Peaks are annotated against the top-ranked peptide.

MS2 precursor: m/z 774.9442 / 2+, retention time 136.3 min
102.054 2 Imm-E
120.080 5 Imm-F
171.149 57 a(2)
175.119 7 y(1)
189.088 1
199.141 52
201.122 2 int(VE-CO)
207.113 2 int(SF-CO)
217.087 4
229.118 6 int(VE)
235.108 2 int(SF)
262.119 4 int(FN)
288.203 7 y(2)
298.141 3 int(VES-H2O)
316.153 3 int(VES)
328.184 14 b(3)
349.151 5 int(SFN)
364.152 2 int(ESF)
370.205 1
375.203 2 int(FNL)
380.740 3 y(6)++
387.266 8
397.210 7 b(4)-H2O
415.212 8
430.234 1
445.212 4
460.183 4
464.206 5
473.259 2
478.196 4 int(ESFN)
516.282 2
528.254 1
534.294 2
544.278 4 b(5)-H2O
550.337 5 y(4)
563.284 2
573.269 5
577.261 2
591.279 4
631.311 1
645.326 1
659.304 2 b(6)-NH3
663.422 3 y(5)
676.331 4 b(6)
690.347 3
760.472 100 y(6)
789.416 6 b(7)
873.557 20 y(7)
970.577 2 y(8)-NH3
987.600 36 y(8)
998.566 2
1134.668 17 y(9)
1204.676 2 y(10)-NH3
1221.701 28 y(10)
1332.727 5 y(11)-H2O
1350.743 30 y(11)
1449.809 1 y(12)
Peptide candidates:
* VVESFNLPLYVIR, probability 99%
Calculated mass: 1547.8712 Da
Precursor mass error: +1.7 ppm
Explained intensity: 77%
Bonds covered: 11 of 12
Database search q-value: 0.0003
Order taken from the database: Y10-V11

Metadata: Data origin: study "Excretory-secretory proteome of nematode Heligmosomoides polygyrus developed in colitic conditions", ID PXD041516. Origin (species): Heligmosomoides polygyrus bakeri. The sample: material: excretory-secretory products; time: L4 stage (6 days post infection). Cleavage enzyme: trypsin. The measurements were made on LTQ Orbitrap Elite.